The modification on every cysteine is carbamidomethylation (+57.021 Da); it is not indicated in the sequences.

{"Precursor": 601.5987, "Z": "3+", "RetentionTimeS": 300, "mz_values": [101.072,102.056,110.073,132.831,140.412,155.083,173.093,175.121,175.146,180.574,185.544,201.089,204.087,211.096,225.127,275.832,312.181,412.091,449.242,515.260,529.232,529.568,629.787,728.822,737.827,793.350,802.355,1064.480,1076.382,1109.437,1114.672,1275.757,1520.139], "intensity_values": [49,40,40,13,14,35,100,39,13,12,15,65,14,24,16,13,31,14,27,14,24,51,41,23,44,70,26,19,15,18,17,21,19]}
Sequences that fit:
  AEQSEGHTDENGVHHR | highly likely
PTMs: none | Molecular formula: C71H107N27O29 | Error: +0.8 ppm | Cleavages seen: 7 of 15 | Neutral mass: 1801.774 Da | Residues whose order the peaks leave open: A1-E2, S4-E5, G6-H7, T8-V13
Peak labels: immonium Q (101.072); immonium E (102.056); immonium H (110.073); a2 (173.093); y1 (175.121); b2 (201.089); y3++ (225.127); y2 (312.181); y3 (449.242); y11++ (629.787); y13-H2O++ (728.822); y13++ (737.827); y14-NH3++ (793.350); y9 (1064.480)

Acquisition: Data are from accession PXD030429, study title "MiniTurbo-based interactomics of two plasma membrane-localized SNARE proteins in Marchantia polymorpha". In terms of species, the sample is from Marchantia polymorpha. Proteins were digested with trypsin. Instrument and fragmentation method: Q Exactive, HCD.